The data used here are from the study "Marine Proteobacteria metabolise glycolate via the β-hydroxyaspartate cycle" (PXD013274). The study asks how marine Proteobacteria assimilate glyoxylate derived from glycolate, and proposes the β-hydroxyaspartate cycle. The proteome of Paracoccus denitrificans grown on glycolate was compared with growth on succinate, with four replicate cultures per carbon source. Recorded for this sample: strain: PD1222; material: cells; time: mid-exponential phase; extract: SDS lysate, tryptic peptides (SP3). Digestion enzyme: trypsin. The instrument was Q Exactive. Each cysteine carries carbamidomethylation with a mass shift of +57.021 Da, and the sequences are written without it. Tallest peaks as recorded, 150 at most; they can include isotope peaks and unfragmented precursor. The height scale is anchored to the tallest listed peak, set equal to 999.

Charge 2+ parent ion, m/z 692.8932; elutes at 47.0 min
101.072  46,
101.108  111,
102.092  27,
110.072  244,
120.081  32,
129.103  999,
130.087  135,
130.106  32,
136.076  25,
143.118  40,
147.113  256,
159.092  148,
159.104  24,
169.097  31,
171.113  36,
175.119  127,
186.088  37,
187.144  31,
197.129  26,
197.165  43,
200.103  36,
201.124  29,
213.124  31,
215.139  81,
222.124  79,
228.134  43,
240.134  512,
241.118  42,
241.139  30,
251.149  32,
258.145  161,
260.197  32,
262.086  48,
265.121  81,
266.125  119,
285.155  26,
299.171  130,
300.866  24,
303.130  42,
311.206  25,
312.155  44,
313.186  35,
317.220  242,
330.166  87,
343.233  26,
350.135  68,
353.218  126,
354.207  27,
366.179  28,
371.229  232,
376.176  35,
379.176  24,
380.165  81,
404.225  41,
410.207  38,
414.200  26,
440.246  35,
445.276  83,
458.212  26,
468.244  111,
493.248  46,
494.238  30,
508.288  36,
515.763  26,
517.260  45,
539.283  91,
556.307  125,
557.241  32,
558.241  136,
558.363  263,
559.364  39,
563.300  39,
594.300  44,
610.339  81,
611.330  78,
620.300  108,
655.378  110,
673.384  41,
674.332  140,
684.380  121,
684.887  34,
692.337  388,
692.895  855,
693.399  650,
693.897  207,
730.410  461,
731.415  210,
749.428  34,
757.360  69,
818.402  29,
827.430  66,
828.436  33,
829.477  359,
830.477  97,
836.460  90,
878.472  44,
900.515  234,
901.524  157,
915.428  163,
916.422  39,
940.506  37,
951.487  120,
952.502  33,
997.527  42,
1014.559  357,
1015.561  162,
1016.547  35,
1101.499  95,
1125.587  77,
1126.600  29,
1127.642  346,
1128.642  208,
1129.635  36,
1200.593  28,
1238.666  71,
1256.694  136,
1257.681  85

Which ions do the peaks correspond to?
147.113 is y1 +K, 260.197 is y2 +L, 317.220 is y3 +G, 445.276 is y4 +Q, 558.363 is y5 +L, 673.384 is y6 +D, 730.410 is y7 +G, 829.477 is y8 +V, 900.515 is y9 +A, 1014.559 is y10 +N, 1127.642 is y11 +I, 1256.694 is y12 +E, 258.145 is b2 +KE, 371.229 is b3 +I, 556.307 is b5 +NA, 655.378 is b6 +V, 827.430 is b8 +GD, 940.506 is b9 +L, 1125.587 is b11 +QG, 563.300 is b11 2+, 1238.666 is b12 +L, 129.103 is y1-H2O, 130.087 is y1-NH3, 997.527 is y10-NH3, 240.134 is b2-H2O, 241.118 is b2-NH3, 353.218 is b3-H2O, 354.207 is b3-NH3, 468.244 is b4-NH3, 539.283 is b5-NH3, 611.330 is b12-NH3 2+, 101.108 is a1, 343.233 is a3, 684.380 is precursor-NH3 2+, 692.895 is precursor 2+, 143.118 is internal-AV-CO, 171.113 is internal-AV, 186.088 is internal-NA, 228.134 is internal-IN, 285.155 is internal-NAV, 299.171 is internal-INA, 414.200 is internal-GDLQ, 101.072 is imm(Q), 130.106 is y1-H2O 13C, 241.139 is b2-H2O 13C, 559.364 is y5 13C, 684.887 is precursor-NH3 2+ 13C, 693.399 is precursor 2+ 13C, 693.897 is precursor 2+ 13C2, 731.415 is y7 13C, 828.436 is b8 13C, 830.477 is y8 13C, 901.524 is y9 13C, 1015.561 is y10 13C, 1126.600 is b11 13C, 1128.642 is y11 13C, 1129.635 is y11 13C2

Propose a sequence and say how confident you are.
KEINAVGDLQGLK [high]
Likely co-fragmented peptide: STNMDSGAIAYVR, 2+, precursor 692.83. Ions: 175.119 is y1, 303.130 is b3, 508.288 is y4, 749.428 is y7, 836.460 is y8, 951.487 is y9